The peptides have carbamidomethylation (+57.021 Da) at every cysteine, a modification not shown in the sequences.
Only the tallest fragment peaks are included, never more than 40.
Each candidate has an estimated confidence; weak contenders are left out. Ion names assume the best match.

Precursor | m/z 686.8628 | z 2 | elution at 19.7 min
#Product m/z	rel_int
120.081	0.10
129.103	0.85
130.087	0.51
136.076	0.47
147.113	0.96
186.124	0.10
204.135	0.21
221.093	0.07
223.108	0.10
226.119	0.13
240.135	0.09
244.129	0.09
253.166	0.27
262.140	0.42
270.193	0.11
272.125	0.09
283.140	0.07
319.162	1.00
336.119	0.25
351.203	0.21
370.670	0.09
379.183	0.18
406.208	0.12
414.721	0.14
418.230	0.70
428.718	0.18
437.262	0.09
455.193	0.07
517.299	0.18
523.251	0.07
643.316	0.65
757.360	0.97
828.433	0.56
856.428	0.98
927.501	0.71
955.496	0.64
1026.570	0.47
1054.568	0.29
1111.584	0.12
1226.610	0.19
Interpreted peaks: 147.113 -> y1 +K, 262.140 -> y2 +D, 319.162 -> y3 +G, 418.230 -> y4 +V, 517.299 -> y5 +V, 270.193 -> b2 +LR, 643.316 -> b6, 757.360 -> b7 +N, 379.183 -> b7^2, 856.428 -> b8 +V, 428.718 -> b8^2, 955.496 -> b9 +V, 1054.568 -> b10 +V, 1111.584 -> b11 +G, 1226.610 -> b12 +D, 129.103 -> y1-18, 130.087 -> y1-17, 244.129 -> y2-18, 253.166 -> b2-17, 370.670 -> b7-17^2, 828.433 -> a8, 927.501 -> a9, 1026.570 -> a10, 272.125 -> VGD internal
Proposed peptide: LRSNGDNVVVGDK
Est. probability: 99%
Next best: nothing close
Modified residues: none
Monoisotopic mass: 1371.7106 Da
Precursor mass error: +0.3 ppm
Source protein: Inositol 1,4,5-trisphosphate-gated calcium channel ITPR3 (Itpr3, P70227)
Organism: Mus musculus
Precursor neutral mass: 1371.711 Da

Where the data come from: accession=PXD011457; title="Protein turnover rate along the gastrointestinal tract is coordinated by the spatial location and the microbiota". Sample: Mus musculus. The sample: fraction: SAX fraction pH 11. The proteins had been digested by trypsin. Ion dissociation was performed by HCD.